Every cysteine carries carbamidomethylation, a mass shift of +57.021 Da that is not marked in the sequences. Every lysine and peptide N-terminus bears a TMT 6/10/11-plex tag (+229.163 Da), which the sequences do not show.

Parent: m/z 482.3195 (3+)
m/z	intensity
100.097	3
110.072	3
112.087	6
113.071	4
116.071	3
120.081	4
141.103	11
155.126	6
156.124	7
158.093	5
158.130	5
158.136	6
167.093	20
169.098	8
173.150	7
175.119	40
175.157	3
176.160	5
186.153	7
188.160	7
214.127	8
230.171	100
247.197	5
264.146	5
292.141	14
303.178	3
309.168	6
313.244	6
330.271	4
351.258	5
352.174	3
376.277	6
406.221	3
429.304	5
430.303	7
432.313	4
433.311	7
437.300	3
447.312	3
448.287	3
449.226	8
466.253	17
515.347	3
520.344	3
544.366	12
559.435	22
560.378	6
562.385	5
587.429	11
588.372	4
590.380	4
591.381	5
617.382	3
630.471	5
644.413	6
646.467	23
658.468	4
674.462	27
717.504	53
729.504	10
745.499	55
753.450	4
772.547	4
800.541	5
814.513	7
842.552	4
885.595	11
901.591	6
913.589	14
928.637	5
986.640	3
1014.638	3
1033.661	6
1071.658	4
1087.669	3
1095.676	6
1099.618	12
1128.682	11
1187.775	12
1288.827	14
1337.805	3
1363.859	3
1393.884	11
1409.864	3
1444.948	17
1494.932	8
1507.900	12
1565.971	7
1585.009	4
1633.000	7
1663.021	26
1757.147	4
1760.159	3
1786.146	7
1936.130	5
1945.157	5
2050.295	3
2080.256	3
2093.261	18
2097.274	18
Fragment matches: y1 +K = 376.277 | y2 +A = 447.312 | y3 +P = 544.366 | b1 +K = 587.429 | b2 +A = 658.468 | b3 +A = 729.504 | b4 +A = 800.541 | b5 +T = 901.591 | y2-H2O = 429.304 | a1 = 559.435 | a2 = 630.471 | a4 = 772.547 | prec = 1444.948 | whole tag = 230.171
Possible sequences:
* KAAATPAK	90%
PTMs: only the fixed ones
Chemical formula: C57[13C]12H120N13[15N]3O16
Error: -1.0 ppm
Share of listed intensity explained: 22%
Backbone bonds with an ion: 7 of 7
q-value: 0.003
Protein: Nucleolin (NCL, P19338)
Order not fixed by the main ion series: none

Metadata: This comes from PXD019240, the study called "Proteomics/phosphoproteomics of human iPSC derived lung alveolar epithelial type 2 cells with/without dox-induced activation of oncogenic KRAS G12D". The sample was prepared from Homo sapiens. The sample: strain: iPSC line with NKX2-1 GFP and SFTPC tdTomato reporters; material: iPSC-derived alveolar epithelial type 2 cells; genotype: doxycycline-inducible KRAS G12D in AAVS1; extract: whole proteome; tmt mix: doxycycline vs vehicle. The digest was prepared with trypsin. Analysis was carried out on Q Exactive HF-X. These are deconvoluted peaks, so an ion of higher charge, the precursor included, can appear at its 1+ m/z.